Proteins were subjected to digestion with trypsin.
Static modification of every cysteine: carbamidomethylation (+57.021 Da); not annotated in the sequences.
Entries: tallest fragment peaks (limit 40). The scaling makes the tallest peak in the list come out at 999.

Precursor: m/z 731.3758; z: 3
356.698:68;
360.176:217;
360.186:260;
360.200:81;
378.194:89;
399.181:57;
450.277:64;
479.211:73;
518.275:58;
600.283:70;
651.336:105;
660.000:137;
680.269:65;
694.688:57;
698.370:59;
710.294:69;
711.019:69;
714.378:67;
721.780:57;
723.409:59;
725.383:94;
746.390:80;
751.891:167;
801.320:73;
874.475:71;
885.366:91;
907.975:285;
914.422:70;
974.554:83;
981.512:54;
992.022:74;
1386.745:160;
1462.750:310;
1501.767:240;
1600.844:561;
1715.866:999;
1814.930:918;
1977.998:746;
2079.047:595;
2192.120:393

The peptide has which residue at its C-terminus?
Lysine (K).

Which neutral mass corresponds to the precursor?
It is 2191.106 Da, since (m/z − 1.00728) × 3 gives that value.

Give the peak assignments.
518.275 y4, 746.390 y6, 874.475 y7, 1386.745 y12, 1501.767 y13, 1600.844 y14, 1715.866 y15, 1814.930 y16, 907.975 y16²⁺, 1977.998 y17, 660.000 y17³⁺, 2079.047 y18, 360.186 b3-H2O, 725.383 p-H2O³⁺, 2192.120 p, 479.211 internal TYVD

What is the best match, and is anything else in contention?
  ITYVDVDENGIVKLDELEK (near certain, 99%)